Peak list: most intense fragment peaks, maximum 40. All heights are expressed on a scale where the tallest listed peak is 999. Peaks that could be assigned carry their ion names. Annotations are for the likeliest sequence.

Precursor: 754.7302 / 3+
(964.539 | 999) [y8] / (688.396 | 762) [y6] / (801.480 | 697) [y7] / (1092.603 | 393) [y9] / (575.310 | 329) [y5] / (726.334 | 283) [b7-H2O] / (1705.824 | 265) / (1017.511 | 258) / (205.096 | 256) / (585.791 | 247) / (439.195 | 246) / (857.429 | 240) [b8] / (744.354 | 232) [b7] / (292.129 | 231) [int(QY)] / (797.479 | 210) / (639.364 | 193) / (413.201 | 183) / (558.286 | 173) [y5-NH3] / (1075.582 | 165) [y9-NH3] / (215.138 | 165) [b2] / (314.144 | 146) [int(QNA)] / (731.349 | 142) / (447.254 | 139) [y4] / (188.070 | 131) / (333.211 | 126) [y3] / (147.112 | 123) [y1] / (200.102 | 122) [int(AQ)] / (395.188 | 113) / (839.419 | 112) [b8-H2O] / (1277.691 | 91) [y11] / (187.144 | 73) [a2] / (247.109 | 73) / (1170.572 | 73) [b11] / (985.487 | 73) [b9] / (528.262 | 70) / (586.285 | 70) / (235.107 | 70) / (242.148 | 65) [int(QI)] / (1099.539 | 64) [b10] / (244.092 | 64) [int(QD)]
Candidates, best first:
1. ITGTQDQIQNAQYLLQNSVK, 0.99
Mods: none
Molecular formula: C97H160N28O34
Share of listed intensity explained: 70%
Source protein: Heterogeneous nuclear ribonucleoprotein K (HNRNPK, P61978)
Location: 437-456
Organism: Homo sapiens

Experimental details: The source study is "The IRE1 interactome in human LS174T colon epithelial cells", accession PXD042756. Biological source: Homo sapiens. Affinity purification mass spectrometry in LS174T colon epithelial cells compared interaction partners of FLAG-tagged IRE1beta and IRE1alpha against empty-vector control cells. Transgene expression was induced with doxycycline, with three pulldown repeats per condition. Sample conditions: strain: LS174T; material: colon epithelial cell line. Protease for the digest: trypsin. Run on Q Exactive. These are deconvoluted peaks, so an ion of higher charge, the precursor included, can appear at its 1+ m/z.